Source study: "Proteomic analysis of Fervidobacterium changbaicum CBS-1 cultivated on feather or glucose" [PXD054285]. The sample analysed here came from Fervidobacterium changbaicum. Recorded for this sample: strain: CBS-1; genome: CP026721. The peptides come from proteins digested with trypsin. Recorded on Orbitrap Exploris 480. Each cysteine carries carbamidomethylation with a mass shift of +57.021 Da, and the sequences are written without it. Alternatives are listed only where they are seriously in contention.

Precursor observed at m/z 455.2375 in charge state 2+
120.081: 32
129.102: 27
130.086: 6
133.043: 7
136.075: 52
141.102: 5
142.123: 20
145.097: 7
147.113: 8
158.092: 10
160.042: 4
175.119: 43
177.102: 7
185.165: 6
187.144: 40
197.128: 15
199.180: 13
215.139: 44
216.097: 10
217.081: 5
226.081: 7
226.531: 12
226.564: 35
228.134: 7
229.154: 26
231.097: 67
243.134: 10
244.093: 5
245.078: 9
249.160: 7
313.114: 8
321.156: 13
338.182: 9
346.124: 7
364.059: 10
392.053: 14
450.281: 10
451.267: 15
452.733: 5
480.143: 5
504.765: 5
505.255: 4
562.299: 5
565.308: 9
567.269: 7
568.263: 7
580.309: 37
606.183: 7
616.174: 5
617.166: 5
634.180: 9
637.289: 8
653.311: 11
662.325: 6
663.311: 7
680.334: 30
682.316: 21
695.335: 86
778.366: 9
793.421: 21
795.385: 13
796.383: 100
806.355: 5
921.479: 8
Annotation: 175.119 is y1, 338.182 is y2, 451.267 is y3, 580.309 is y4, 695.335 is y5, 796.383 is y6, 215.139 is b2, 158.092 is y1-NH3, 321.156 is y2-NH3, 562.299 is y4-H2O, 778.366 is y6-H2O, 197.128 is b2-H2O, 187.144 is a2, 217.081 is internal TD, 243.134 is internal EI, 245.078 is internal DE, 346.124 is internal TDE, 136.075 is imm. Y
Call: ITDEIYR [99%]
Modifications: none
Protein's organism: Fervidobacterium changbaicum
Order taken from the database: none